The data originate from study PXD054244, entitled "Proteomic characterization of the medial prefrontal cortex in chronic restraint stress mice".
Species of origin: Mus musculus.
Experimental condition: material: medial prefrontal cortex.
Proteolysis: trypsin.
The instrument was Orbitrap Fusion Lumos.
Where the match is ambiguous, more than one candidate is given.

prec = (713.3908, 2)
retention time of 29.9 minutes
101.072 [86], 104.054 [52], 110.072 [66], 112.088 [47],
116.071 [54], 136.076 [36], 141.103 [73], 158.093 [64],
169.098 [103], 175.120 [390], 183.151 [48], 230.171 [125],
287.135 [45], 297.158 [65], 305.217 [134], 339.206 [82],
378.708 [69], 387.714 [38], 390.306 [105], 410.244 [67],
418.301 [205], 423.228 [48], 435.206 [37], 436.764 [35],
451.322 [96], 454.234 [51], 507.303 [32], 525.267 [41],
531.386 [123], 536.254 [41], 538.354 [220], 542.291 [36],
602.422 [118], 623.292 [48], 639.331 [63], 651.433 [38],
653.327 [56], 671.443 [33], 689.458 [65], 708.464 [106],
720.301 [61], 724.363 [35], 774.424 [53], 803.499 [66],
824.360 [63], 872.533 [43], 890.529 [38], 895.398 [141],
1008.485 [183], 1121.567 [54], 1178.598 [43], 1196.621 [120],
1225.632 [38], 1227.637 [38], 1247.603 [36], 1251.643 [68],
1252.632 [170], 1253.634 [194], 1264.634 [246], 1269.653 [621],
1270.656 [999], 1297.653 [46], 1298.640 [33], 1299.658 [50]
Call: (+304.21)-LIASNSTMER (confidence 0.99)
PTMs: a TMTpro tag on the N-terminus | Protein's organism: Mus musculus | Precursor neutral mass: 1424.767 Da | Order not shown by the fragments: M8-E9
Assigned peaks:
- 104.05: Imm-M
- 112.09: Imm-R-NH3
- 158.09: y1-NH3
- 175.12: y1
- 287.14: y2-NH3
- 305.22: cleaved tag
- 390.31: a1
- 418.30: b1
- 435.21: y3
- 531.39: b2
- 536.25: y4
- 602.42: b3
- 623.29: y5
- 671.44: b4-H2O
- 689.46: b4
- 720.30: y6-NH3
- 803.50: b5
- 824.36: y7
- 872.53: b6-H2O
- 890.53: b6
- 895.40: y8
- 1008.49: y9